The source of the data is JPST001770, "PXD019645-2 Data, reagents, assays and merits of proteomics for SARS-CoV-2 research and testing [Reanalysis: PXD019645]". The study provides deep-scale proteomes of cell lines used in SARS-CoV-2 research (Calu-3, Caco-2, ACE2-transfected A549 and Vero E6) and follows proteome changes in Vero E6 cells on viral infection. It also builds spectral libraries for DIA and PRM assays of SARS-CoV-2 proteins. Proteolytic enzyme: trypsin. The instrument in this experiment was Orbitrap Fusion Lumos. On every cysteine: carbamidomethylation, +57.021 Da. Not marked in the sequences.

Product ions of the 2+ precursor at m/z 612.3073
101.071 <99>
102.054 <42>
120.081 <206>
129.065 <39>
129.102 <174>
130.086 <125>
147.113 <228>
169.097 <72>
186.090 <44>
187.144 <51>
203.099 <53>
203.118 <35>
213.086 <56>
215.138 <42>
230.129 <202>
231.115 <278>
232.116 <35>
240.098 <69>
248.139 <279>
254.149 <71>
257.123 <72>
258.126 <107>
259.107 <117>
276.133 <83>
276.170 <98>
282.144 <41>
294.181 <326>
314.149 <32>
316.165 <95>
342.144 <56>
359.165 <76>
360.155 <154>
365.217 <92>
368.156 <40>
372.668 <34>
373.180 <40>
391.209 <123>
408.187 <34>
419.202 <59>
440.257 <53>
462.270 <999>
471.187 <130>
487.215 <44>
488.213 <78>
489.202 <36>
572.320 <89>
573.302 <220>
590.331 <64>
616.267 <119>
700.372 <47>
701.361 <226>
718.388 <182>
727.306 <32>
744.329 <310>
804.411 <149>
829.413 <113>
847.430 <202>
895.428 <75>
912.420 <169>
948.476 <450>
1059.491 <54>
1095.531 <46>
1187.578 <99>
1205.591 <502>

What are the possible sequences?
QFTEQQPAFK
Confidence: confident

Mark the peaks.
101.071 [a1]; 102.054 [immonium E]; 120.081 [immonium F]; 129.102 [y1-H2O]; 130.086 [y1-NH3]; 147.113 [y1]; 169.097 [internal PA]; 248.139 [a2]; 257.123 [internal QQ]; 258.126 [b2-H2O]; 259.107 [b2-NH3]; 276.133 [b2]; 276.170 [y2-H2O]; 294.181 [y2]; 316.165 [internal PAF]; 360.155 [b3-NH3]; 365.217 [y3]; 462.270 [y4]; 487.215 [internal TEQQ]; 488.213 [b4-H2O]; 489.202 [b4-NH3]; 573.302 [y5-NH3]; 590.331 [y5]; 616.267 [b5-H2O]; 701.361 [y6-NH3]; 718.388 [y6]; 744.329 [b6-H2O]; 829.413 [y7-H2O]; 847.430 [y7]; 912.420 [b8-H2O]; 948.476 [y8]; 1059.491 [b9-H2O]